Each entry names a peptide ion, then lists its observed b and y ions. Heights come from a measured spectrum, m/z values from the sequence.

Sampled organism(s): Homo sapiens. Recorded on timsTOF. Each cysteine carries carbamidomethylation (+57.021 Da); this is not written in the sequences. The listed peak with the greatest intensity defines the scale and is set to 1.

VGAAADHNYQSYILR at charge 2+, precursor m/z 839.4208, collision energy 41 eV
299.171[0.856] b4
370.208[1.000] b5
401.287[0.356] y3
485.235[0.558] b6
622.294[0.548] b7
651.382[0.577] y5
736.337[0.414] b8
779.441[0.692] y6
1027.459[0.327] b10
1114.491[0.298] b11
1193.606[0.952] y9
1379.670[0.433] y11
1390.639[0.385] b13

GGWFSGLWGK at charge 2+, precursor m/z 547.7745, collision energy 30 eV
301.130[0.339] b3
390.214[0.215] y3
448.198[0.152] b4
503.298[0.303] y4
535.230[0.063] b5
560.319[0.204] y5
592.251[0.126] b6
647.351[0.549] y6
705.336[0.150] b7
794.420[1.000] y7
891.415[0.287] b8
948.436[0.159] b9
980.499[0.123] y8
1037.520[0.090] y9

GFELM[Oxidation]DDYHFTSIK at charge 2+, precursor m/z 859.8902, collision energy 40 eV
334.140[0.458] b3
447.224[0.729] b4
448.277[0.424] y4
709.286[0.458] b6
732.404[0.441] y6
895.467[0.720] y7
1010.494[1.000] y8
1124.435[0.407] b9
1125.521[0.602] y9
1272.557[0.441] y10
1372.551[0.864] b11

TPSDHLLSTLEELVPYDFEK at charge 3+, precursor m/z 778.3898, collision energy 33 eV
399.687[0.277] y6^2
449.221[0.521] y7^2
476.740[0.232] b9^2
533.282[0.343] b10^2
538.251[0.166] y4
597.804[0.487] b11^2
634.806[0.292] y10^2
662.325[0.661] b12^2
691.348[0.369] y11^2
701.314[0.221] y5
718.867[0.609] b13^2
741.872[0.144] y12^2
764.394[0.151] b7
768.401[0.295] b14^2
785.388[0.358] y13^2
798.367[1.000] y6
851.426[0.203] b8
897.435[0.273] y7
898.459[0.184] b16^2
898.472[0.347] y15^2
952.473[0.340] b9
1010.519[0.295] y8
1065.557[0.229] b10
1139.562[0.365] y9
1194.600[0.317] b11
1323.643[0.151] b12
1436.727[0.380] b13

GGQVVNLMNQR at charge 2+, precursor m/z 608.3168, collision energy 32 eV
243.109[0.394] b3
303.178[0.151] y2
342.177[0.317] b4
417.220[0.216] y3
441.246[0.131] b5
548.261[0.398] y4
661.345[0.151] y5
668.373[0.151] b7
775.388[1.000] y6
799.413[0.077] b8
874.456[0.420] y7
973.525[0.275] y8
1041.515[0.103] b10

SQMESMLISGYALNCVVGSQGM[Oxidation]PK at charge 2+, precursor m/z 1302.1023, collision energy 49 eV
391.201[0.520] y3
476.181[0.630] b4
563.213[0.394] b5
576.281[0.527] y5
663.313[0.606] y6
694.253[0.394] b6
720.334[0.622] y7
807.338[0.307] b7
819.403[0.433] y8
920.422[0.354] b8
1007.454[0.575] b9
1064.475[0.669] b10
1078.502[0.599] y10
1192.545[0.362] y11
1227.538[0.276] b11
1298.576[0.693] b12
1305.629[0.268] y12
1411.660[0.457] b13
1539.729[0.725] y14
1683.783[1.000] y16
1685.733[0.425] b15

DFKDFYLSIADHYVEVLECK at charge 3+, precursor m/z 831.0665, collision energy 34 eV
391.198[0.729] b3
436.186[0.336] y3
506.225[0.293] b4
588.790[1.000] y9^2
648.339[0.386] y5
653.293[0.386] b5
726.843[0.564] b12^2
777.381[0.764] y6
781.880[0.586] y13^2
808.375[0.307] b13^2
816.356[0.493] b6
857.909[0.628] b14^2
922.430[0.764] b15^2
929.440[0.250] b7
971.965[0.529] b16^2
993.487[0.486] y16^2
1016.472[0.779] b8
1028.507[0.743] b17^2
1039.513[0.529] y8
1051.001[0.714] y17^2
1173.043[0.707] b19^2
1200.594[0.414] b10
1362.636[0.179] y11

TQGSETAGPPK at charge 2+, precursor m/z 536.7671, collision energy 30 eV
230.114[0.323] b2
244.166[0.218] y2
287.135[0.231] b3
341.218[0.213] y3
398.240[0.238] y4
469.277[0.228] y5
570.325[0.268] y6
699.367[0.365] y7
786.399[0.318] y8
829.369[0.248] b9
843.421[1.000] y9
971.479[0.104] y10

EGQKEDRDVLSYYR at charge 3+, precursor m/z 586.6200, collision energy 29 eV
572.267[0.409] b5
588.278[0.390] y4
593.796[0.729] y9^2
658.318[1.000] y10^2
687.294[0.327] b6
701.362[0.396] y5
722.365[0.717] y11^2
800.430[0.251] y6

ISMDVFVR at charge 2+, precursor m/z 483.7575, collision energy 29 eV
201.123[0.796] b2
421.256[0.204] y3
520.324[0.360] y4
635.351[1.000] y5
766.392[0.301] y6
853.424[0.774] y7

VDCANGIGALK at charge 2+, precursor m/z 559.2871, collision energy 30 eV
375.133[0.345] b3
388.255[0.734] y4
446.170[0.514] b4
501.340[0.418] y5
558.361[0.672] y6
560.213[0.542] b5
672.404[1.000] y7
743.441[0.249] y8
787.340[0.209] b8
858.377[0.401] b9
903.472[0.520] y9
1018.499[0.237] y10

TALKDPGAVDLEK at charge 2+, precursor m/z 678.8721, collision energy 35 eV
276.155[0.331] y2
286.176[0.355] b3
389.239[0.274] y3
414.271[0.260] b4
504.266[0.453] y4
529.298[0.463] b5
603.335[0.409] y5
626.351[0.226] b6
674.372[0.253] y6
683.372[0.125] b7
731.393[0.189] y7
754.409[0.176] b8
828.446[1.000] y8
853.478[0.355] b9
943.473[0.436] y9
968.505[0.446] b10
1071.568[0.226] y10
1081.589[0.267] b11
1184.652[0.115] y11
1210.631[0.179] b12

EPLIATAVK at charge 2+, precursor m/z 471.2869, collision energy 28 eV
246.181[0.252] y2
317.218[0.226] y3
418.266[0.169] y4
453.271[0.150] b4
489.303[1.000] y5
524.308[0.092] b5
602.387[0.425] y6
715.471[0.353] y7
812.524[0.092] y8